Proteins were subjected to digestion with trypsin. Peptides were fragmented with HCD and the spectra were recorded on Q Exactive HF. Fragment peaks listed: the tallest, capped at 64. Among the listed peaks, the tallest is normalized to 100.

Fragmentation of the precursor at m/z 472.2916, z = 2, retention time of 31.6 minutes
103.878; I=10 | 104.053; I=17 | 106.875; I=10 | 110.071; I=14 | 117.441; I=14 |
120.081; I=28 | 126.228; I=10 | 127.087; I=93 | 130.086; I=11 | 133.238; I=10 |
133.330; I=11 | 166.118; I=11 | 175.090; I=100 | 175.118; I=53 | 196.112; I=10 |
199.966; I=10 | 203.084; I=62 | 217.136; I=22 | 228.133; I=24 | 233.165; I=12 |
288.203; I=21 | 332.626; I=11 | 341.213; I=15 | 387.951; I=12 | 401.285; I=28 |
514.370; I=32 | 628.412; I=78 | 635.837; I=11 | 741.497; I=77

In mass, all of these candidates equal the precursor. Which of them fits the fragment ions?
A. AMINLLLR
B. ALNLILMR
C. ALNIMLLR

A, sequence AMINLLLR.

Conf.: confident
Explained peaks: 175.12 (y1+), 288.20 (y2+), 401.29 (y3+), 514.37 (y4+), 628.41 (y5+), 741.50 (y6+), 203.08 (b2+), 175.09 (a2+), 228.13 (int IN), 104.05 (imm. M)